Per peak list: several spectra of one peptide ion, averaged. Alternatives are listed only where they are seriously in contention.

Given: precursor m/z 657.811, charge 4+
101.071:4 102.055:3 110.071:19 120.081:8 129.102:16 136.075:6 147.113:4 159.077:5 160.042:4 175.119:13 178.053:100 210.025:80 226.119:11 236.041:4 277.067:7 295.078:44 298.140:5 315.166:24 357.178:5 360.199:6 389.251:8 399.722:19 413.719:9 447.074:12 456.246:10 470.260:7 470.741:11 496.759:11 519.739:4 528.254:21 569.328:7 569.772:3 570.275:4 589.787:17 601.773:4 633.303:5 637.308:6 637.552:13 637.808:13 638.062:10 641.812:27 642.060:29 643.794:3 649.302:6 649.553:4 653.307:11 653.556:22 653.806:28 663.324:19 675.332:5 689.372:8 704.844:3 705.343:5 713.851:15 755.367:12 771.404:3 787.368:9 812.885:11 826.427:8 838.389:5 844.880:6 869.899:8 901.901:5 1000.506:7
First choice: AGFRLGSHNDM[Oxidation]TFGEGTSSRDTLR (90%)
Formula: C108H170N36O39S; Calculated monoisotopic mass: 2627.2147 Da; Cleavages seen: 10 of 23; Order not fixed by the main ion series: A1-S7, G14-E15, G16-D21, T22-L23
Peak identities: 101.07 a2, 102.06 Imm-E, 110.07 Imm-H, 120.08 Imm-F, 175.12 y1, 389.25 y3, 413.72 b8++, 470.74 b9++, 496.76 y9++, 519.74 b10-NH3++, 528.25 b10++, 589.79 y11++, 601.77 b11++, 641.81 parent-CH4SO++++, 642.06 parent-CH4SO++++ isotope, 653.31 parent-H2O++++, 653.56 parent-NH3++++, 653.81 parent-NH3++++ isotope, 663.32 y12++, 689.37 b7, 704.84 y13-H2O++, 705.34 y13-NH3++, 713.85 y13++, 755.37 y14-CH4SO++, 787.37 y14++, 812.89 y15-CH4SO++, 826.43 b8, 844.88 y15++, 869.90 y16-CH4SO++, 901.90 y16++

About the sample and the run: The biological material was derived from Escherichia coli. The fragmentation method was HCD.